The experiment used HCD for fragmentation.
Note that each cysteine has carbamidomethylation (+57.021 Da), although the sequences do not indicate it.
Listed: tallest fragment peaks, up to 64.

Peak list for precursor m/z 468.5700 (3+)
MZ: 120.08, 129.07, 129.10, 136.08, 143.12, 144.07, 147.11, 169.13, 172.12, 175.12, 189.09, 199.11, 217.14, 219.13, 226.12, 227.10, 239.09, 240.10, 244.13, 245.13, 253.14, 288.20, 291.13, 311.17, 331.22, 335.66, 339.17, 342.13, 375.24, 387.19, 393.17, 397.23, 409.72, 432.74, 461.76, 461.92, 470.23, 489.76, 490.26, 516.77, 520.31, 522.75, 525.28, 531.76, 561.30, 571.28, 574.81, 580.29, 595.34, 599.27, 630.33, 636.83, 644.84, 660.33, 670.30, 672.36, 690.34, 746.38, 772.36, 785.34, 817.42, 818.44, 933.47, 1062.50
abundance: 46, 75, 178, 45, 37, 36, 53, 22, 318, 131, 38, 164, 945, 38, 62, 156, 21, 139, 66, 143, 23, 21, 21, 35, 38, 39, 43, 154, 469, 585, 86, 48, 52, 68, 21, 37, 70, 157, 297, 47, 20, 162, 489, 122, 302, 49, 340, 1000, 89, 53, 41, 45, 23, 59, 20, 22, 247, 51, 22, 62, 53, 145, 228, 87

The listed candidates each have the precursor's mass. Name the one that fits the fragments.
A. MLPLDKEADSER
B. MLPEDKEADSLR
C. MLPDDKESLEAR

Answer: B

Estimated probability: 99%
Peak labels: 580.29 is y10++, 217.14 is a2, 387.19 is y10+++, 375.24 is y3, 561.30 is y5, 490.26 is y4, 690.34 is y6, 933.47 is y8, 199.11 is int. PE-CO, 522.75 is y9-H2O++, 227.10 is int. PE, 342.13 is int. PED, 818.44 is y7, 245.13 is b2, 175.12 is y1, 531.76 is y9++, 1062.50 is y9, 470.23 is int. PEDK, 244.13 is int. DK, 599.27 is int. PEDKE, 409.72 is y7++, 571.28 is y10-H2O++, 636.83 is y11++, 288.20 is y2, 670.30 is int. PEDKEA